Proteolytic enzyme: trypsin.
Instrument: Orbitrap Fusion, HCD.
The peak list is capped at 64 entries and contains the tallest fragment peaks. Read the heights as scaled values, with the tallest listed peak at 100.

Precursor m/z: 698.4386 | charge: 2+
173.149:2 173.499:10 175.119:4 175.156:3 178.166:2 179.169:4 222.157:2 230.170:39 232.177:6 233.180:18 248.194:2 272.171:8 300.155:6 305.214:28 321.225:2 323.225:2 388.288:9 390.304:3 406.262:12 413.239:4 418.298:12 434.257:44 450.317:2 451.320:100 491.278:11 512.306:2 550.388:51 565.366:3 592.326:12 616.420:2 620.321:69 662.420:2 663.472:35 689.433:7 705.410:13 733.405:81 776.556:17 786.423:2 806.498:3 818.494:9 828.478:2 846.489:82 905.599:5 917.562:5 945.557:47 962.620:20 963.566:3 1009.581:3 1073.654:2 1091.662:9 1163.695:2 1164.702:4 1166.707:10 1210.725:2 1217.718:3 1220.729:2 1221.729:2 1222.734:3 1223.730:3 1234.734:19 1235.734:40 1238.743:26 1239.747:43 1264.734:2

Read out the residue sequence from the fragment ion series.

The precursor is at m/z 698.4386, its charge is 2+, and its neutral mass is 1394.863 Da.

y series read C-terminus first; origin at water plus a proton (19.018):
y1 451.320: +432.302 = K(+304.21)
y2 550.388: +99.068 = V
y3 663.472: +113.084 = L/I
y4 776.556: +113.084 = L/I
y5 905.599: +129.043 = E
y6 962.620: +57.021 = G
Last y ion to MH+: 433.25 = E with the terminal +304.21

Take a proton (1.007) as the start and read the b series from the N-terminus:
b1 434.257: +433.250 = E with the terminal +304.21
b2 491.278: +57.021 = G
b3 620.321: +129.043 = E
b4 733.405: +113.084 = L/I
b5 846.489: +113.084 = L/I
b6 945.557: +99.068 = V
Delta (MH+ - H2O - last b): 432.30 = K(+304.21)

For the matched peptide, [TMTpro]-EGELLVK[TMTpro], the calculated mass is 1394.863 Da. The mass differences alone cannot distinguish L from I.

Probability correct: 98%
Peak identities:
300.155,GEL internal
305.214,whole tag
406.262,a1
413.239,GELL internal
434.257,b1
451.320,y1
491.278,b2
550.388,y2
592.326,a3
620.321,b3
663.472,y3
689.433,p-H2O++
705.410,a4
733.405,b4
776.556,y4
818.494,a5
828.478,b5-H2O
846.489,b5
905.599,y5
917.562,a6
945.557,b6
962.620,y6